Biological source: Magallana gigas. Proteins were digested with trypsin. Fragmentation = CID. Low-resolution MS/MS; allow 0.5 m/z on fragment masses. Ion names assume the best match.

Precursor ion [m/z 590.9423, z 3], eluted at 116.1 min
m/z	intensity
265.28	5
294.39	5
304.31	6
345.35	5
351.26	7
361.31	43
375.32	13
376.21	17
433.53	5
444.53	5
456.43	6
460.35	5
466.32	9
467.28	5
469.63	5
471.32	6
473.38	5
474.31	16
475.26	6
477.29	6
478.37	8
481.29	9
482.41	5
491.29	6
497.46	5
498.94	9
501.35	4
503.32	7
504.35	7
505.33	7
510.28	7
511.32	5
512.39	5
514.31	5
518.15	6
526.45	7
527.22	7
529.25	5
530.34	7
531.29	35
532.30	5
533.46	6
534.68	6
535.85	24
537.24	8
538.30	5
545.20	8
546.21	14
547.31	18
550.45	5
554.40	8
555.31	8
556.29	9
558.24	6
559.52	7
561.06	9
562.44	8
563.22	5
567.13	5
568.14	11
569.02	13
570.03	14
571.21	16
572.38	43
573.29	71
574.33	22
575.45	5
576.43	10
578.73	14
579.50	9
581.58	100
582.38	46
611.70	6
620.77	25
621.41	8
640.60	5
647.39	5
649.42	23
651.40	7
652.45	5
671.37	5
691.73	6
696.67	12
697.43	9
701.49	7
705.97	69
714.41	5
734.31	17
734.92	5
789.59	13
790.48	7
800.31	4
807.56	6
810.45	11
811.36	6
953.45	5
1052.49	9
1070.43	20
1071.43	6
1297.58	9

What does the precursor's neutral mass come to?
Take the m/z, subtract 1.00728, multiply what remains by 3, and you get 1769.805 Da.

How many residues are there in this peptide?
It has 16 residues.

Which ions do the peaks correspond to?
304.31: y2, 361.31: y3, 474.31: y4, 531.29: y5, 701.49: y7, 481.29: y9(2+), 576.43: b5, 647.39: b6, 810.45: b7, 1070.43: b9, 535.85: b9(2+), 620.77: b11(2+), 1297.58: b12, 649.42: b12(2+), 705.97: b13(2+), 734.31: b14(2+), 571.21: y6-NH3, 558.24: b5-H2O, 1052.49: b9-H2O, 475.26: y4 iso1, 532.30: y5 iso1, 811.36: b7 iso1, 1071.43: b9 iso1

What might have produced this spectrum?
1. EAFNNAYMELGGLGER, 99%

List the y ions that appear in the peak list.
y2, y3, y4, y5, y7 and y9.